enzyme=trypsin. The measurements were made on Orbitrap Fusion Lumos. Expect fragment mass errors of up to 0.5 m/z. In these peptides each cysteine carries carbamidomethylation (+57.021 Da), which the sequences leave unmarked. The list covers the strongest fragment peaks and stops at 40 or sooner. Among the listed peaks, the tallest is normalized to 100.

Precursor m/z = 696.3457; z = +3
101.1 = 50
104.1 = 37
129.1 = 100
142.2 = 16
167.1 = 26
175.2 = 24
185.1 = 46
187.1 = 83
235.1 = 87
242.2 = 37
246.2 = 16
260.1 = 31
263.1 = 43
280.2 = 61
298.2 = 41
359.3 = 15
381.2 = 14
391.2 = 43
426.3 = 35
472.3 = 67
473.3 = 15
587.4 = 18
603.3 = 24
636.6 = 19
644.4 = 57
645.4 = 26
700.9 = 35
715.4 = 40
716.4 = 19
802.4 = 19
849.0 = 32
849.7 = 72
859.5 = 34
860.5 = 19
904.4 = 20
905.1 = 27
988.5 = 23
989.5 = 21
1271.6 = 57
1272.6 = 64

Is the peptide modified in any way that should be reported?
Negative.

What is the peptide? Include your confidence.
MMQPSIKPADEGSAGDIIAR
Estimated probability: 99%

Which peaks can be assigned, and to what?
175.2 (y1); 246.2 (y2); 359.3 (y3); 472.3 (y4); 587.4 (y5); 644.4 (y6); 715.4 (y7); 802.4 (y8); 859.5 (y9); 988.5 (y10); 1271.6 (y13); 636.6 (y13^2+); 849.0 (y17^2+); 263.1 (b2); 391.2 (b3); 235.1 (a2); 904.4 (y18-NH3^2+ or y18-H2O^2+); 104.1 (immonium M); 473.3 (y4 M+1); 645.4 (y6 M+1); 716.4 (y7 M+1); 860.5 (y9 M+1)

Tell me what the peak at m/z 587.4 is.
The identity of the m/z 587.4 peak is y5: the last 5 residues (DIIAR), charge 1+.

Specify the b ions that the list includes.
b2 and b3.